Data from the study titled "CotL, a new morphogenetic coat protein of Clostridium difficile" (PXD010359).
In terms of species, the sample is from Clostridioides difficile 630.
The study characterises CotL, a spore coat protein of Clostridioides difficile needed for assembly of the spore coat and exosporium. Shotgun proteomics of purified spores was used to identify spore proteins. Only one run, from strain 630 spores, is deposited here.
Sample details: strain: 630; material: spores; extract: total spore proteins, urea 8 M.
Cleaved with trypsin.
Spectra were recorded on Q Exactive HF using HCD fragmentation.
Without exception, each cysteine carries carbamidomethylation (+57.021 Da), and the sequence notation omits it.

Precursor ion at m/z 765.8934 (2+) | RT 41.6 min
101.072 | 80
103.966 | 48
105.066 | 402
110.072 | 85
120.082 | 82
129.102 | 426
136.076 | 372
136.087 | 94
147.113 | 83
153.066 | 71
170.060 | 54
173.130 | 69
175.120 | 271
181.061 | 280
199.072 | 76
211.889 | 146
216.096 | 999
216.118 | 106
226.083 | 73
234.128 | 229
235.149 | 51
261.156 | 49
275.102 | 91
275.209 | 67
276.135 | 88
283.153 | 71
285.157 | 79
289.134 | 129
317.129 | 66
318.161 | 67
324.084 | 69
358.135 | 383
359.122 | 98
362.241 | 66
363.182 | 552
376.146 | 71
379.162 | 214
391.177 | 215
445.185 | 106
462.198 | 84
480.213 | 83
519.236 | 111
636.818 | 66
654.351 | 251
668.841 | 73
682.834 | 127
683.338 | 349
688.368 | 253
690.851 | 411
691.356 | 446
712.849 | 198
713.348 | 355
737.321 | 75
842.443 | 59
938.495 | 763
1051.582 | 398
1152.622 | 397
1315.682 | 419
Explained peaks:
| m/z | ion |
|---|---|
| 147.11 | y1 |
| 275.21 | y2 |
| 362.24 | y3 |
| 654.35 | y5 |
| 938.50 | y8 |
| 1051.58 | y9 |
| 1152.62 | y10 |
| 1315.68 | y11 |
| 216.10 | b2 |
| 379.16 | b3 |
| 480.21 | b4 |
| 129.10 | y1-H2O |
| 199.07 | b2-NH3 |
| 462.20 | b4-H2O |
| 285.16 | int LGN |
| 101.07 | Imm-Q |
| 136.08 | Imm-Y |
Best match: SQYTLGNIYESKK
Match confidence: secure
Formula: C68H107N17O23
Monoisotopic mass: 1529.7726 Da
Backbone bonds with an ion: 8 of 12